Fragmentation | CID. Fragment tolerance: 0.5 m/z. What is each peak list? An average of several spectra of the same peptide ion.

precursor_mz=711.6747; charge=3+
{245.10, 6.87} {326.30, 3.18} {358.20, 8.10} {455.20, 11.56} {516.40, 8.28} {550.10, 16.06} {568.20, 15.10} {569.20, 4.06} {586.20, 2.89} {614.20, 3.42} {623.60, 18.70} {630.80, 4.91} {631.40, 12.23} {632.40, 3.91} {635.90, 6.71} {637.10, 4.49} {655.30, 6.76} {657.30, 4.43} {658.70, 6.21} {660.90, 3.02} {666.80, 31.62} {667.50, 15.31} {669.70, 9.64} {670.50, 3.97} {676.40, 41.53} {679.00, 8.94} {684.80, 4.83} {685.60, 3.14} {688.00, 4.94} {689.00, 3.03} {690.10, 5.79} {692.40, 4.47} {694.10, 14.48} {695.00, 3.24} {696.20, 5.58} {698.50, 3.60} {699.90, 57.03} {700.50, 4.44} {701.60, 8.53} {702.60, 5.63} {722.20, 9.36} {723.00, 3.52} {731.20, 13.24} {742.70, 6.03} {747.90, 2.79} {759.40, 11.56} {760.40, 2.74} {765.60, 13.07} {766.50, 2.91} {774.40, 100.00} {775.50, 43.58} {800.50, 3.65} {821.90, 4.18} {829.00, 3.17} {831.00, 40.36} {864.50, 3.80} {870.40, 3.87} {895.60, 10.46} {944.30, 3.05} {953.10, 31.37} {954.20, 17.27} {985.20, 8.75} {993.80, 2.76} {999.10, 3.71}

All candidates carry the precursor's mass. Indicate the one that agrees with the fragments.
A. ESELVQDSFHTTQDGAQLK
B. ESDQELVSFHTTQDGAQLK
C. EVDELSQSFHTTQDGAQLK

C; EVDELSQSFHTTQDGAQLK. Matches (b and y ions) = 9 for A, 10 for B and 15 for C.

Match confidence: very high
Interpreted peaks: b4-H2O = 455.20; y5 = 516.40; y10^2+ = 550.10; b5-H2O = 568.20; b5-H2O iso1 = 569.20; b5 = 586.20; y11^2+ = 623.60; y6 = 631.40; y6 iso1 = 632.40; b6-H2O = 655.30; y12^2+ = 666.80; b12-H2O^2+ = 679.00; b12^2+ = 688.00; y13^2+ = 731.20; y7 = 759.40; y7 iso1 = 760.40; y14-H2O^2+ = 765.60; y14^2+ = 774.40; y15^2+ = 831.00; b8-H2O = 870.40; y16^2+ = 895.60; y17^2+ = 953.10; b18-H2O^2+ = 985.20